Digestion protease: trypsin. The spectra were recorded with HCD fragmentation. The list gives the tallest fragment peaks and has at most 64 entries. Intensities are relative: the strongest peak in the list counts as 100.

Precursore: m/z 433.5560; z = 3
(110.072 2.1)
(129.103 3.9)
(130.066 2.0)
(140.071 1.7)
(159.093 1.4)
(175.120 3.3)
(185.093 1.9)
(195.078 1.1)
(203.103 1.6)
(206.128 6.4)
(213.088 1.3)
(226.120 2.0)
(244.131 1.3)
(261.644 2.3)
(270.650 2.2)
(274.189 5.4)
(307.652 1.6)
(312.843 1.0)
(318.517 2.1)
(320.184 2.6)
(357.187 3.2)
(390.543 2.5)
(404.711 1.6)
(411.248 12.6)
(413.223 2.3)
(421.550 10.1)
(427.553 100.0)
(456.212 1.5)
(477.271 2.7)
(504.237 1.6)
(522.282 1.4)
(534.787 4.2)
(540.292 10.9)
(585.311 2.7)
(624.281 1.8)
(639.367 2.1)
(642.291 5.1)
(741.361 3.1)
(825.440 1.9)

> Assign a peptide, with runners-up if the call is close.
ETDKWVEHVR, probability 0.99

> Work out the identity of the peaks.
y1 at 175.120, y2 at 274.189, y3 at 411.248, y3++ at 206.128, y4 at 540.292, y4++ at 270.650, y5 at 639.367, y5++ at 320.184, y6 at 825.440, y6++ at 413.223, y7++ at 477.271, y7+++ at 318.517, y8++ at 534.787, y9++ at 585.311, y9+++ at 390.543, y4-H2O at 522.282, y4-H2O++ at 261.644, y6-NH3++ at 404.711, b2-H2O at 213.088, b4-H2O at 456.212, b5-H2O at 642.291, b6-H2O at 741.361, b8-H2O++ at 504.237, a2 at 203.103, p-H2O+++ at 427.553, int DK at 244.131, immonium H at 110.072, immonium W at 159.093